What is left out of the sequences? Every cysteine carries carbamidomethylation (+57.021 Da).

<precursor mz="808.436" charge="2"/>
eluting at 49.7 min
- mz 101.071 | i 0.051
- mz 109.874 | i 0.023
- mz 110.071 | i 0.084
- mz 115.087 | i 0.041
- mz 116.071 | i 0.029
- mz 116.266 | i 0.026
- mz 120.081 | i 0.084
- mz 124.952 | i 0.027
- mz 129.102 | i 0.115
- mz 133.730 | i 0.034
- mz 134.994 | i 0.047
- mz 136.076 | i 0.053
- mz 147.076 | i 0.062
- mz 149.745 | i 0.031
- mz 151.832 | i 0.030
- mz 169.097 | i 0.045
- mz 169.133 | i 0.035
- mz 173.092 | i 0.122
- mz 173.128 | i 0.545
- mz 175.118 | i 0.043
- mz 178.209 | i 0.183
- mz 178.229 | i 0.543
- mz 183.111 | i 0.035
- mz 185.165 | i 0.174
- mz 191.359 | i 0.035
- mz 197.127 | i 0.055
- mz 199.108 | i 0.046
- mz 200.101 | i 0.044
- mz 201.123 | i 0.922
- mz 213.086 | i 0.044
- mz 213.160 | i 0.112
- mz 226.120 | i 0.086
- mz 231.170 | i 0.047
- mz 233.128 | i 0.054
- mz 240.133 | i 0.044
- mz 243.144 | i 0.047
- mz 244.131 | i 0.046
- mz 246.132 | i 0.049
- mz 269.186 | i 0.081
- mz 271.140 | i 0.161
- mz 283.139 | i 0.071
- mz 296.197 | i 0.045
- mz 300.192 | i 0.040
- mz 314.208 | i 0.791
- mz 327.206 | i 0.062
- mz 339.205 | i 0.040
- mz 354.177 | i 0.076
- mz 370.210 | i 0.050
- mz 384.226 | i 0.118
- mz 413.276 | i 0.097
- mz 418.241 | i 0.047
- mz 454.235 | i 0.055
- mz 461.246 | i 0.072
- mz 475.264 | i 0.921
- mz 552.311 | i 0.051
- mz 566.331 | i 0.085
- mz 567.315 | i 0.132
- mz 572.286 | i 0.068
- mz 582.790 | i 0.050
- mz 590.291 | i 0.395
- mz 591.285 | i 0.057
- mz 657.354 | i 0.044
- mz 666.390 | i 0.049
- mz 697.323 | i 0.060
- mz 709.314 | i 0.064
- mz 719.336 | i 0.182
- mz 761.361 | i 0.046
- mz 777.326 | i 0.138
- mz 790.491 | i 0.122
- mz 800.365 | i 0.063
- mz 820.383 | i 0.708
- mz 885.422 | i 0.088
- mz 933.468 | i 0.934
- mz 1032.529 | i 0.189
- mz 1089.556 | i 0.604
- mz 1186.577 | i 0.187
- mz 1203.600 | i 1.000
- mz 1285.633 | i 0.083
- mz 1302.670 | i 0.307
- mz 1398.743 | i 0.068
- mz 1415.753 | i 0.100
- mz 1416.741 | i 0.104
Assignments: y(4)+ 418.241, y(5)+ 475.264, y(6)+ 590.291, y(7)+ 719.336, y(8)+ 820.383, y(9)+ 933.468, y(10)+ 1032.529, y(11)+ 1089.556, y(12)+ 1203.600, y(13)+ 1302.670, y(14)+ 1415.753, b(2)+ 201.123, b(3)+ 314.208, b(4)+ 413.276, y(6)-H2O+ 572.286, y(12)-NH3+ 1186.577, y(13)-NH3+ 1285.633, b(2)-H2O+ 183.111, b(3)-H2O+ 296.197, b(6)-H2O+ 566.331, b(6)-NH3+ 567.315, b(7)-NH3+ 666.390, a(2)+ 173.128, LV-CO internal 185.165, LV internal 213.160, VNG internal 271.140, LVN internal 327.206, VNGV internal 370.210, LVNG internal 384.226
Interpretation: SILVNGVITEDGSRVG
Confidence: high
Mods: none; Elemental formula: C68H118N20O25; Monoisotopic mass: 1614.8577 Da; Explained intensity: 71%; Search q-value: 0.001; Species: Hordeum vulgare; Measured neutral mass: 1614.857 Da; Order not shown by the fragments: S1-I2, S13-G16

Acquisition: Species listed for the study: Hordeum vulgare subsp. vulgare and Komagataella phaffii. There was no protease digestion in this experiment. Instrument: Orbitrap Fusion Lumos; fragmentation: HCD.